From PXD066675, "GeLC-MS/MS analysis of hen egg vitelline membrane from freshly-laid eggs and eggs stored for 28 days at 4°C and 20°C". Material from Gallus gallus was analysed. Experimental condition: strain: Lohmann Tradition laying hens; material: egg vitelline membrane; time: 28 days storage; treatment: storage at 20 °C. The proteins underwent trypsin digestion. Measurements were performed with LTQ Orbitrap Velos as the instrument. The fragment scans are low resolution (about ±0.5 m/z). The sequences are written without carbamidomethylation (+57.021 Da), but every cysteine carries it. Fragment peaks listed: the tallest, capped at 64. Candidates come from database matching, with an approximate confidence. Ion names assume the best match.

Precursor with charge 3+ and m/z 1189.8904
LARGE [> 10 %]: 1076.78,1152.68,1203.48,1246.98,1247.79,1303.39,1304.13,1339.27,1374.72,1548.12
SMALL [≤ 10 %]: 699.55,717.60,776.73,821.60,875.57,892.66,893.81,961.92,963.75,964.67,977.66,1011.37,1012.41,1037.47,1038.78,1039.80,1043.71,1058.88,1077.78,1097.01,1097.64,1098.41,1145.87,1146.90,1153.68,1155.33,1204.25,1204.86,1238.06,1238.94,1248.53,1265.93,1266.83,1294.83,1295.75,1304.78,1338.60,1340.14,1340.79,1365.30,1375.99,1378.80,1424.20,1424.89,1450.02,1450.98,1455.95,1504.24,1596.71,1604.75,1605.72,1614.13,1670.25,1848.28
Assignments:
y7 776.73
y10 +DFN 1152.68
y11 +I 1265.93
y12 +I 1378.80
y13 +A 1450.02
y18++ 1011.37
y22++ 1203.48
y23++ +S 1246.98
y24++ +L 1303.39
b7 821.60
b8 +A 892.66
b9 +A 963.75
b10 +L 1076.78
b13 +SPD 1375.99
b8 M+1 893.81
b10 M+1 1077.78
y10 M+1 1153.68
y13 M+1 1450.98
Assignment: LFVDSCVAALSPDGDSSPHYAIIDFNGCLVDGR, confident, 99%
PTMs: only the fixed ones
Precursor mass error: +1.3 ppm
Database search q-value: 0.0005
Organism: Gallus gallus
Observed mass: 3566.649 Da